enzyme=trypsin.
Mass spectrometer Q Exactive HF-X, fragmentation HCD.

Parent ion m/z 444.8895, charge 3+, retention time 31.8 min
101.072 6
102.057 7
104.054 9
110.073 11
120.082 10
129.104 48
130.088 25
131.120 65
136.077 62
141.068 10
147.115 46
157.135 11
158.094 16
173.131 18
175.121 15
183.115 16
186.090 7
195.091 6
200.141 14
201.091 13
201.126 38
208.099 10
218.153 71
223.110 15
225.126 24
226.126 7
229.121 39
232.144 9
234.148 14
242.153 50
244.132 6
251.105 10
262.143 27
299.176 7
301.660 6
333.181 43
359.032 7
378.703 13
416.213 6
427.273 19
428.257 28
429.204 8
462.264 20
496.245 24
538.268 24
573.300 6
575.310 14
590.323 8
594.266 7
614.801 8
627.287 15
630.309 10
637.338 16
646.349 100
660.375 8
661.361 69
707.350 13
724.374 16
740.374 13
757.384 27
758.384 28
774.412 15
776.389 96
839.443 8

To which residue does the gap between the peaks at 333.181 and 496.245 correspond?
They sit 163.064 apart, and that matches tyrosine (Y) (residue mass 163.063).

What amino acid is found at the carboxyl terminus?
Lysine, written K.

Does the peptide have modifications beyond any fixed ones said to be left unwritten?
No reportable modification.

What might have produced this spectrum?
{"NANGHVIMYADK": 0.99}

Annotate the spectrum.
104.054 Imm-M; 110.073 Imm-H; 129.104 y1-H2O; 130.088 y1-NH3; 136.077 Imm-Y; 147.115 y1; 158.094 a2; 186.090 b2; 244.132 y2-H2O; 262.143 y2; 333.181 y3; 496.245 y4; 627.287 y5; 740.374 y6; 839.443 y7

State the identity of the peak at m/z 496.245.
m/z 496.245 represents y4, namely the last 4 residues (YADK), charge 1+.

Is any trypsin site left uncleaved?
The peptide contains none.

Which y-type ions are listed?
y1, y2, y3, y4, y5, y6 and y7.

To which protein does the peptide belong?
UvrABC system protein B (uvrB, A0AB35FXK9, Leuconostoc gelidum), residues 551 to 562; it is shared, with other genes numbering 1.